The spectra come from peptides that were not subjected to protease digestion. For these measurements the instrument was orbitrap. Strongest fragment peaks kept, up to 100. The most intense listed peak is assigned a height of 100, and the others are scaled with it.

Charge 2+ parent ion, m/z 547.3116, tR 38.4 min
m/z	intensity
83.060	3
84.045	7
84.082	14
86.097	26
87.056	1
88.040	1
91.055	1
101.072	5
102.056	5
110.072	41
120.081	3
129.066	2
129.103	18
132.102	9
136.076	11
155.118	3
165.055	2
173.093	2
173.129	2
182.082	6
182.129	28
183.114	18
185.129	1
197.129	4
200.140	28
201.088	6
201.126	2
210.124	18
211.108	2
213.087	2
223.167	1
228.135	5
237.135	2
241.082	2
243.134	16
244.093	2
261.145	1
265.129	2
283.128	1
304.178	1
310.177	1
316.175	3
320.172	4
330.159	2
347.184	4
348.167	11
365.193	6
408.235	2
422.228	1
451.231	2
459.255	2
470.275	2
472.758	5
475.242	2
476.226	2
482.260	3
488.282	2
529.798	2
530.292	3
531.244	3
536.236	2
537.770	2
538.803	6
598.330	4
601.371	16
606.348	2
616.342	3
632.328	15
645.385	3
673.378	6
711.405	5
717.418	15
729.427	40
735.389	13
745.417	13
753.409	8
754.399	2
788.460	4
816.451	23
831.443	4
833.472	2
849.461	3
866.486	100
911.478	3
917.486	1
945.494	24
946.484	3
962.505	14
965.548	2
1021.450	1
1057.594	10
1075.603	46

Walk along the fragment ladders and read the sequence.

Precursor m/z = 547.3116, charge = 2+, neutral mass = 1092.609 Da.

Series: y; read from: C-terminus; start: water plus a proton (19.018):
y1 132.102: +113.084 = L/I
y2 261.145: +129.043 = E
y 601.371: +340.226 = an unread stretch
y 729.427: +128.056 = Q
y 866.486: +137.059 = H
y 965.548: +99.062 = V
MH+ minus the last y ion: 128.07 = Q

b series, N-terminal residue first, counted from a proton (1.007):
b2 228.135: +227.128 = a gap (could be A + R, or L/I + N, or Q + V, in either order)
b3 365.193: +137.058 = H
b 833.472: +468.279 = an unread stretch
Remainder from the last b ion to MH+ minus water: 242.13 = a gap (could be E + L/I, or K + N, in either order)

Sequence with mass gaps: QVHQ<gap 340.226>EL. L = Leu or Ile.

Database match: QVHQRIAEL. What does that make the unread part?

340.226 = RIA (calculated 340.222)
The whole peptide comes to 1092.604 Da, against 1092.609 measured.

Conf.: very high
Matched peaks: {"y7": 866.486, "imm H": 110.072, "y6": 729.427, "a2": 200.140, "imm L/I": 86.097, "b8-NH3": 945.494, "b7-NH3": 816.451, "b2-H2O": 210.124, "y2-H2O": 243.134, "y5": 601.371, "b5-NH3": 632.328, "b6-NH3": 745.417, "b3-NH3": 348.167, "y1": 132.102, "imm E-H2O": 84.045, "b3": 365.193, "internal-AE": 201.088, "parent-NH3++": 538.803, "b8-H2O++": 472.758, "imm E": 102.056, "a1": 101.072, "b2": 228.135, "b3-H2O": 347.184, "b5-H2O++": 316.175, "y7-NH3": 849.461, "b4-NH3": 476.226, "internal-AE-CO": 173.093, "b7-H2O++": 408.235, "b2-NH3": 211.108, "internal-VH": 237.135, "b4-H2O": 475.242, "y8": 965.548, "b7": 833.472, "internal-RIAE": 470.275, "internal-IA": 185.129, "y2": 261.145, "internal-HQR": 422.228}